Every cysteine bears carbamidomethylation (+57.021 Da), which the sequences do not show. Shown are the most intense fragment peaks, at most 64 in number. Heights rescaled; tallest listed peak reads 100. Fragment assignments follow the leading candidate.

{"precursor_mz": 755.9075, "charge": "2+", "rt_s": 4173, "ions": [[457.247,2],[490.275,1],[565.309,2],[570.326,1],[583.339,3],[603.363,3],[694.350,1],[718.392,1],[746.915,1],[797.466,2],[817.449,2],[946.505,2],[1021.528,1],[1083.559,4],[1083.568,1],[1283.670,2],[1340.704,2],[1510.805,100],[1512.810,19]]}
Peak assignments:
490.28,y4+
603.36,y5+
718.39,y6+
817.45,y7+
946.51,y8+
1083.56,y9+
1283.67,y11+
1340.70,y12+
565.31,b6+
694.35,b7+
1021.53,b10+
1510.81,precursor+
Interpretation: GLGSIHEVDLPAFR
Chance of being right: 99%
Chemical formula: C68H107N19O20; Calculated monoisotopic mass: 1509.7940 Da; Error: +4.3 ppm; Backbone bonds with an ion: 8 of 13; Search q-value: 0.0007; Protein: Uncharacterized protein (A0A6M4B9T0); Residues: 737-750

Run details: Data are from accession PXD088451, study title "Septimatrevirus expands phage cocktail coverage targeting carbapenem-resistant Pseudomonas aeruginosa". The digesting enzyme was trypsin. The spectra were recorded on timsTOF HT.